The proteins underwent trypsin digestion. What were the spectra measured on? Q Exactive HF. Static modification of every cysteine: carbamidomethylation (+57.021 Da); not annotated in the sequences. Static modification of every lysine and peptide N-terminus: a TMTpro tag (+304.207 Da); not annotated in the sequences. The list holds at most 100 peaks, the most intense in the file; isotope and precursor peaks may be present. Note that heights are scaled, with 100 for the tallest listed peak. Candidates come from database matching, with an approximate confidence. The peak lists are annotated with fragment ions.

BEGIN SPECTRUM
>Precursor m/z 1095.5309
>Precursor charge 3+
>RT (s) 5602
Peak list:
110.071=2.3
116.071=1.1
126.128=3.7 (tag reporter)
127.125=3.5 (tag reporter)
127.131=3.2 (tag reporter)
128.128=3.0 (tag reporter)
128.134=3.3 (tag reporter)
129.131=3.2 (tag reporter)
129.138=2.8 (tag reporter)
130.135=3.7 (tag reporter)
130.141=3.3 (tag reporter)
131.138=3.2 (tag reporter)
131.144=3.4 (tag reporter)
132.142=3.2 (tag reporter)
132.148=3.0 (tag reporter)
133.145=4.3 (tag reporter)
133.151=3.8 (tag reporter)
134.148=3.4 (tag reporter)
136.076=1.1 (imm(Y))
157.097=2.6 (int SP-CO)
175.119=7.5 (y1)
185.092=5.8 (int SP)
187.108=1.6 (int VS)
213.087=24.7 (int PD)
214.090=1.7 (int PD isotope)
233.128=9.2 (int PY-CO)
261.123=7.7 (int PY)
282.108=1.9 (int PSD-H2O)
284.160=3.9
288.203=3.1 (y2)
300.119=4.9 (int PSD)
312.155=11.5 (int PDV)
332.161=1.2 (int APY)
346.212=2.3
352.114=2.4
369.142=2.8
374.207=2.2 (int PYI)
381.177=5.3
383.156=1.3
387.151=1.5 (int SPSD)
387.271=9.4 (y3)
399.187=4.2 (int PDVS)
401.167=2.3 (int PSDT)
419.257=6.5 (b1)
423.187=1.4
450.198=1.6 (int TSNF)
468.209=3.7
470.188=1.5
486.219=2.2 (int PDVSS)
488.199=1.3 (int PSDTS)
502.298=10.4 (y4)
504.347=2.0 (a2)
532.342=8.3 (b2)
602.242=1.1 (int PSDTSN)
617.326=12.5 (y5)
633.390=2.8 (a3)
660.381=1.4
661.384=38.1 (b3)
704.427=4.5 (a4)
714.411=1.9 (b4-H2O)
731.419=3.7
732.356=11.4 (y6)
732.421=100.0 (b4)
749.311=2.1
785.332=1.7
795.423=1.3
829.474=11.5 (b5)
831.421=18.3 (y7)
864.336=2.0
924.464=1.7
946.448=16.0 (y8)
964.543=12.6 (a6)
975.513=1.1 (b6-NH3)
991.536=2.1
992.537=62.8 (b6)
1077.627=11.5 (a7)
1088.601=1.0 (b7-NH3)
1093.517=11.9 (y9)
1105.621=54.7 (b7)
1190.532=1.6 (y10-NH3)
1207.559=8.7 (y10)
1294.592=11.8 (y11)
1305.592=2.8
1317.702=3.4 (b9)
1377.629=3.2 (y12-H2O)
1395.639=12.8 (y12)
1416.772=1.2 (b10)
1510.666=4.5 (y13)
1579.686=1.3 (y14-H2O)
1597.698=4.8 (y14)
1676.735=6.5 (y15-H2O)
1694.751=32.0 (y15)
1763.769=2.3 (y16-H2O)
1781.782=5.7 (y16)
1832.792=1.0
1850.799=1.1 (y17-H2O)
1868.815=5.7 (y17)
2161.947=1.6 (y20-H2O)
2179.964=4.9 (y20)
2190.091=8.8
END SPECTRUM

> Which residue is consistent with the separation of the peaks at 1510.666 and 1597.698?
Gap of 87.032 observed, consistent with residue mass 87.032 for serine (S).

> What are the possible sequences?
NLEAPYIPDVSSPSDTSNFDVDDDVLR - near certain